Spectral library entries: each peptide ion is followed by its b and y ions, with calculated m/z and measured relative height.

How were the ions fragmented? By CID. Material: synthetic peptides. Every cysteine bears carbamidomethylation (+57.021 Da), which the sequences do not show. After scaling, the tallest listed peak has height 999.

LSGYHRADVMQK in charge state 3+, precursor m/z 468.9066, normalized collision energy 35
201.123 70 b(2)
275.171 20 y(2)
357.688 10 b(6)²⁺
393.206 30 b(7)²⁺
406.212 10 y(3)
424.226 50 y(7)²⁺
450.720 40 b(8)²⁺
492.756 120 y(8)²⁺
500.254 20 b(9)²⁺
505.280 60 y(4)
558.267 20 b(5)
565.774 20 b(10)²⁺
574.287 50 y(9)²⁺
602.798 999 y(10)²⁺
620.307 20 y(5)
629.803 130 b(11)²⁺
646.314 979 y(11)²⁺
691.344 10 y(6)

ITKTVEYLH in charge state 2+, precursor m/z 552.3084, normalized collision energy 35
156.077 30 y(1)
215.139 130 b(2)
269.161 60 y(2)
272.179 190 b(5)²⁺
281.137 20 y(4)²⁺
330.671 20 y(5)²⁺
336.700 20 b(6)²⁺
343.234 130 b(3)
381.195 30 y(6)²⁺
418.232 50 b(7)²⁺
432.224 260 y(3)
444.282 190 b(4)
445.243 889 y(7)²⁺
474.774 170 b(8)²⁺
495.766 769 y(8)²⁺
543.350 999 b(5)
561.267 230 y(4)
660.335 440 y(5)
672.393 220 b(6)
761.383 749 y(6)
835.456 80 b(7)
889.478 330 y(7)
948.540 300 b(8)
990.525 80 y(8)

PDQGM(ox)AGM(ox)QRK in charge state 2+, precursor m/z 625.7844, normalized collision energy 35
303.214 10 y(2)
341.146 41 b(3)
398.167 10 b(4)
431.272 21 y(3)
455.715 93 y(8)²⁺
519.745 999 y(9)²⁺
545.202 93 b(5)
552.732 165 b(10)²⁺
577.258 113 y(10)²⁺
578.308 41 y(4)
616.240 185 b(6)
635.329 51 y(5)
706.366 72 y(6)
820.296 10 b(8)
853.402 21 y(7)
910.423 72 y(8)
1038.482 21 y(9)
1104.456 21 b(10)

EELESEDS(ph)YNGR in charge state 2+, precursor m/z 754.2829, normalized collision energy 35
232.140 80 y(2)
259.092 80 b(2)
346.183 180 y(3)
372.177 260 b(3)
396.140 40 y(6)²⁺
460.661 110 y(7)²⁺
501.219 210 b(4)
504.177 70 y(8)²⁺
509.247 200 y(4)
568.698 380 y(9)²⁺
588.251 60 b(5)
625.240 410 y(10)²⁺
676.245 400 y(5)
689.762 120 y(11)²⁺
717.294 170 b(6)
791.272 400 y(6)
832.321 100 b(7)
920.315 90 y(7)
999.319 20 b(8)
1007.347 999 y(8)
1136.389 110 y(9)
1249.473 70 y(10)
1276.425 30 b(10)
1333.447 20 b(11)
1378.516 70 y(11)